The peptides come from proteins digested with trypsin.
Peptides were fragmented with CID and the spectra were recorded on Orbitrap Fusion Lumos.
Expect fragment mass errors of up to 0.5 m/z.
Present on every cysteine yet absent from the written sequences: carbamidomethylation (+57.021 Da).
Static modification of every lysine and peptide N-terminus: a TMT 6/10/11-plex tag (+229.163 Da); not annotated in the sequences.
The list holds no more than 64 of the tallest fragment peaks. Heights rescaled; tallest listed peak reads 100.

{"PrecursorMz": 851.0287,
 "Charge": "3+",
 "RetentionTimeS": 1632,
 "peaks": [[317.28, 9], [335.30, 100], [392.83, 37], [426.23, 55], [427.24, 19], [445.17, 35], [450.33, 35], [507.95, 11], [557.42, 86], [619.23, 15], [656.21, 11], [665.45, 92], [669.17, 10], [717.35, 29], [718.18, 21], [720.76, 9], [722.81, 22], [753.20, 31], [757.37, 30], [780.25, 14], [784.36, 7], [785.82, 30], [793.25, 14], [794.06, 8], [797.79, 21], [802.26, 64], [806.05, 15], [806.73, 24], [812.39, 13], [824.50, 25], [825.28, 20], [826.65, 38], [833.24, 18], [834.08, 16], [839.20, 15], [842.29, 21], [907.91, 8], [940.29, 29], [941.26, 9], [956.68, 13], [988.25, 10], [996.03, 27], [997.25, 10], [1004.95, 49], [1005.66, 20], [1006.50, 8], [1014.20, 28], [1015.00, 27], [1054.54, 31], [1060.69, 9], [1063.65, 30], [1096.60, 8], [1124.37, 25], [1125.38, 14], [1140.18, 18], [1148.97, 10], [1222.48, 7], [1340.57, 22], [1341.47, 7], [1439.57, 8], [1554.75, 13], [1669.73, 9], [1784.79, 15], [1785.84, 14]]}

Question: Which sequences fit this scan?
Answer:
* SQPPGEDS[+79.9663]DTDVDDDSRPPGR (firm)

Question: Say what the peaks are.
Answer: 317.28 b1, 335.30 y6++, 392.83 y7++, 426.23 y4, 427.24 y4 isotope, 445.17 b2, 450.33 y8++, 507.95 y9++, 557.42 y10++, 619.23 y16+++, 656.21 y12-H2O++, 665.45 y12++, 669.17 y6, 720.76 b12-H3PO4++, 722.81 y13++, 757.37 y14-H3PO4++, 784.36 y7, 806.73 y14++, 826.65 b13++, 907.91 y17-H3PO4++, 940.29 b7, 941.26 b7 isotope, 956.68 y17++ or y18-H3PO4++, 1005.66 y18++, 1014.20 y9 or b17-H3PO4++, 1063.65 b17++, 1124.37 b9-H3PO4, 1125.38 b9-H3PO4 isotope, 1140.18 b20-H3PO4++, 1222.48 b9, 1340.57 b11-H3PO4, 1341.47 b11-H3PO4 isotope, 1439.57 b12-H3PO4, 1669.73 b14-H3PO4